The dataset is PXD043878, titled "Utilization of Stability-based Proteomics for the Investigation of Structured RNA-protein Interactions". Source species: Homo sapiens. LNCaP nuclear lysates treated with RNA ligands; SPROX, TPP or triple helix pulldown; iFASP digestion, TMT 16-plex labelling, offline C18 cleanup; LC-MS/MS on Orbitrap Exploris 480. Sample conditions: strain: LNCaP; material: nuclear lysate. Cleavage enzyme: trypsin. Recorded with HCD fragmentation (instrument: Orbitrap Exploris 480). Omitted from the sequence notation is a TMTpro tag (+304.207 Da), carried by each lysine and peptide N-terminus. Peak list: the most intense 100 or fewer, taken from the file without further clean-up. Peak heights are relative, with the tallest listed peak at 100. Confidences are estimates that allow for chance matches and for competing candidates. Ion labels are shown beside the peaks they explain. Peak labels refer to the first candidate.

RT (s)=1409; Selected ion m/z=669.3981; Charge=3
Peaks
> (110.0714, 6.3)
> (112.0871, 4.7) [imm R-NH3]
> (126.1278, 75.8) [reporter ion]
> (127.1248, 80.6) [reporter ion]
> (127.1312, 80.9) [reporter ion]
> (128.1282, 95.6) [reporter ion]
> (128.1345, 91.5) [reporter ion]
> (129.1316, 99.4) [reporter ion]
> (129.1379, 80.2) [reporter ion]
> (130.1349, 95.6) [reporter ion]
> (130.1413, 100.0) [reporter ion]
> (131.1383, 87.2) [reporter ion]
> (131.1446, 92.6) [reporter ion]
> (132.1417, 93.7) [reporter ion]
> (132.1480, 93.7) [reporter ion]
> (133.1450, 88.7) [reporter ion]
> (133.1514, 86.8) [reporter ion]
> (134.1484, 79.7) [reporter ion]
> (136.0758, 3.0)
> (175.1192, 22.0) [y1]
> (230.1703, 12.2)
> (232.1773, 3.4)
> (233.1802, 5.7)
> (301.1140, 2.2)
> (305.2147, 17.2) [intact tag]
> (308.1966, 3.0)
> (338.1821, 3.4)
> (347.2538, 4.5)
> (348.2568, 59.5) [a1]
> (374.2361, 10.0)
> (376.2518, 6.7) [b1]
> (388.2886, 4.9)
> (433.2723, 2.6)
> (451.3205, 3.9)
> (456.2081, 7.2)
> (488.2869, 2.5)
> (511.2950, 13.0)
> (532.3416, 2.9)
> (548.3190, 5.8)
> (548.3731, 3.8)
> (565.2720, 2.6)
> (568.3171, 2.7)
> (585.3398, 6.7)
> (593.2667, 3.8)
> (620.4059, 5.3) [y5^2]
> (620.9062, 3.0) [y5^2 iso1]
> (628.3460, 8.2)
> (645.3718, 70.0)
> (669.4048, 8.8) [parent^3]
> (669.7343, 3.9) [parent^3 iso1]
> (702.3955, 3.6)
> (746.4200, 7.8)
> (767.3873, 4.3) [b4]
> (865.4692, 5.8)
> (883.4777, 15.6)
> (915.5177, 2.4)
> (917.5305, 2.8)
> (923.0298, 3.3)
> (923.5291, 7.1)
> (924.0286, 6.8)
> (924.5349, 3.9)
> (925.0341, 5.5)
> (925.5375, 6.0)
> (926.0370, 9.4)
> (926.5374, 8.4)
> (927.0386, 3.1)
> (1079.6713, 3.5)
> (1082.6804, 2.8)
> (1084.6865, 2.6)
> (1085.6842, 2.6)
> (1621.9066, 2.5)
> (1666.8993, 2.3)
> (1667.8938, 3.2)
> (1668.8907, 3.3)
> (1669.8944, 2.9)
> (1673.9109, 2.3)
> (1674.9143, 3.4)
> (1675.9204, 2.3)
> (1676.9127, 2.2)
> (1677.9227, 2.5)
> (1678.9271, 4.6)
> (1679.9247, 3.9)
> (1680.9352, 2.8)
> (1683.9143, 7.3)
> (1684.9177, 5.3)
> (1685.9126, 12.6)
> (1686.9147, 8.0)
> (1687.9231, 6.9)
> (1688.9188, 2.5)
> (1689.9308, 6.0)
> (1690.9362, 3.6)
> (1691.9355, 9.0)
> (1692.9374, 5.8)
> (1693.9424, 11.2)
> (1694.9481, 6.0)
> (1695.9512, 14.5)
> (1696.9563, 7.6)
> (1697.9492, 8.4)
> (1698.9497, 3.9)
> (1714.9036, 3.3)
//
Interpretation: AFEDEKKAR [very strong, 99%]
Mods: only the fixed ones
Calculated monoisotopic mass: 2005.1778 Da
Precursor error: -2.7 ppm
Intensity explained: 77%
Bonds covered: 3 of 8
From protein: Proliferation-associated protein 2G4 (PA2G4, Q9UQ80)
Location: 282-290
Taxon: Homo sapiens
Order not shown by the fragments: F2-D4, E5-A8